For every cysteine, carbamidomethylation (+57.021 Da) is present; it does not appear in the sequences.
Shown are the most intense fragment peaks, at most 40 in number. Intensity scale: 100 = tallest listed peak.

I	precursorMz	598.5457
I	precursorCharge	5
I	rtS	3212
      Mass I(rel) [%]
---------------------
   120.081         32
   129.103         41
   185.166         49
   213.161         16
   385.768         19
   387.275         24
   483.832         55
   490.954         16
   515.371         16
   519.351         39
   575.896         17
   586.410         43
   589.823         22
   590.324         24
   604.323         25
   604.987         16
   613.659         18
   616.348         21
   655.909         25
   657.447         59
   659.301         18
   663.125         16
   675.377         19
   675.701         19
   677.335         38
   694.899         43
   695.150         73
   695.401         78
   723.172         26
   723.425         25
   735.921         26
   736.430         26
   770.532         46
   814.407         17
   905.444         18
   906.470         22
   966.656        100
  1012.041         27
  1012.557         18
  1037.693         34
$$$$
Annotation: {"y3 +VLR": 387.28, "y4 +K": 515.37, "y5 +A": 586.41, "y6 +A": 657.45, "y7 +L": 770.53, "y7²⁺": 385.77, "y9 +PV": 966.66, "y9²⁺": 483.83, "y10 +A": 1037.69, "y10²⁺": 519.35, "y11²⁺ +I": 575.90, "y12²⁺ +C": 655.91, "y13²⁺ +C": 735.92, "y13³⁺": 490.95, "b2 +VL": 213.16, "b16³⁺": 613.66, "b18²⁺ +IA": 1012.04, "b13-NH3²⁺": 694.90, "a2": 185.17, "imm F": 120.08, "y13²⁺ iso1": 736.43}
Proposed peptide: VLKEFHQAGKPIGLCCIAPVLAAKVLR (probable, 90%)
Mods: only the fixed ones; Formula: C136H230N38O33S2; Monoisotopic mass: 2987.6929 Da; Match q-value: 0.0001; Protein's organism: Homo sapiens; Observed mass: 2987.692 Da; Order taken from the database: V1-L2, K3-L14, P19-V20, V25-R27

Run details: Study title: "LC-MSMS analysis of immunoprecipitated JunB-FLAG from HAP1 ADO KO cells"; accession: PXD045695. Derived from Homo sapiens. Sample conditions: strain: HAP1; material: cells; genotype: ADO knockout, transfected with JUNB-FLAG plasmid; health: chronic myelogenous leukemia derived cell line; treatment: non-targeting control siRNA; dose: 25 nM siRNA; medium: IMDM; extract: JUNB-FLAG immunoprecipitation (Flag-Trap), Arg-C digest. The instrument was Orbitrap Eclipse, and the fragmentation method was HCD.